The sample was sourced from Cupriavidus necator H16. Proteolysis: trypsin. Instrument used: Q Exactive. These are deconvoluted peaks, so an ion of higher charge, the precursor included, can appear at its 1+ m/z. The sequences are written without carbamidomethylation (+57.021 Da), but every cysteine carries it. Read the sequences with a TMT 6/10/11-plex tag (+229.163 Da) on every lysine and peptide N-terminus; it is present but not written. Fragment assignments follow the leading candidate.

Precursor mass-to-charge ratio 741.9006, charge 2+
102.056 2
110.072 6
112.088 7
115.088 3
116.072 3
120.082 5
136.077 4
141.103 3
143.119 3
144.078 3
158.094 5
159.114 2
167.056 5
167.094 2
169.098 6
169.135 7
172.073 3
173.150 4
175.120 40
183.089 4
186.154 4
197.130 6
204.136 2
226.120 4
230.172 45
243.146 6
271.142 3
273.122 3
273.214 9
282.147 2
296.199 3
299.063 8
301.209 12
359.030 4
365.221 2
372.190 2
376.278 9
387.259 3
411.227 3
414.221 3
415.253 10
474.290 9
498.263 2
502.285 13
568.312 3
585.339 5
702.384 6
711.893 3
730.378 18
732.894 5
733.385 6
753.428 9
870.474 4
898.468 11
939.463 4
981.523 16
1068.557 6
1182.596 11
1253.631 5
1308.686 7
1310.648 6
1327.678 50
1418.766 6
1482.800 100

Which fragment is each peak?
112.088: imm R-17; 158.094: y1-17; 175.120: y1; 230.172: whole tag; 273.122: y2-17; 273.214: a1; 296.199: internal PVV; 301.209: b1; 365.221: internal PAPV; 372.190: y3-17; 387.259: a2; 411.227: internal PVVD; 415.253: b2; 474.290: a3; 502.285: b3; 568.312: y5-17; 585.339: y5; 702.384: a5; 730.378: b5; 732.894: parent-18^2; 733.385: parent-17^2; 753.428: y7; 870.474: a7; 898.468: b7; 981.523: y9; 1068.557: y10; 1182.596: y11; 1308.686: b11; 1482.800: parent

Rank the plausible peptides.
ANSPMPAPVVDR
Estimated confidence: confident
Lower-ranked matches: none found

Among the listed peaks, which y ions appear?
y1, y5, y7, y9, y10 and y11.